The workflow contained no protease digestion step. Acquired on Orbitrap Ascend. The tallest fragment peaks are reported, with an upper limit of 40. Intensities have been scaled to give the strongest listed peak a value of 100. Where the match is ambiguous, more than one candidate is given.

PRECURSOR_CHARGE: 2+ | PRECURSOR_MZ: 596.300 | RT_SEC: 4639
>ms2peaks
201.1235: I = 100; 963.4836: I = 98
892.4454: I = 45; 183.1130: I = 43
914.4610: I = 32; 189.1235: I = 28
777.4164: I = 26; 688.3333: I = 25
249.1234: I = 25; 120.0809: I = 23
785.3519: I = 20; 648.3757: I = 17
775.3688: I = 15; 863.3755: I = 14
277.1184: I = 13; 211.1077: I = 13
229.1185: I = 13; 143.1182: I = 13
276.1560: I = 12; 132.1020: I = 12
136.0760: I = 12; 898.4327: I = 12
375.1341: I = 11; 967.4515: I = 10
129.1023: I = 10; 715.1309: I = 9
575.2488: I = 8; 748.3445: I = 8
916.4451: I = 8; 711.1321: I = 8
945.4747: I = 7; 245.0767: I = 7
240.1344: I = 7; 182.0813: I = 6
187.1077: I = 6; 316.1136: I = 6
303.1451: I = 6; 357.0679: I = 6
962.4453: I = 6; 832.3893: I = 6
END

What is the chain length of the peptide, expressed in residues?
11 amino acid residues.

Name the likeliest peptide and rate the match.
EVADEKMLSGL
Estimated confidence: 0.99

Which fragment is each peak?
132.1020 -> y1+, 189.1235 -> y2+, 201.1235 -> a2+, 211.1077 -> b2-H2O+, 229.1185 -> b2+, 245.0767 -> internal-DE, 276.1560 -> y3+, 316.1136 -> internal-ADE, 648.3757 -> y6+, 777.4164 -> y7+, 785.3519 -> b7-H2O+, 892.4454 -> y8+, 898.4327 -> b8-H2O+, 916.4451 -> b8+, 945.4747 -> y9-H2O+, 963.4836 -> y9+

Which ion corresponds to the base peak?
The identity of the m/z 201.1235 peak is a2+: the first 2 residues (EV), charge 1+, minus CO.

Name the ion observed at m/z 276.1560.
m/z 276.1560: y3+, the last 3 residues (SGL), charge 1+.

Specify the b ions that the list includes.
b2 and b8.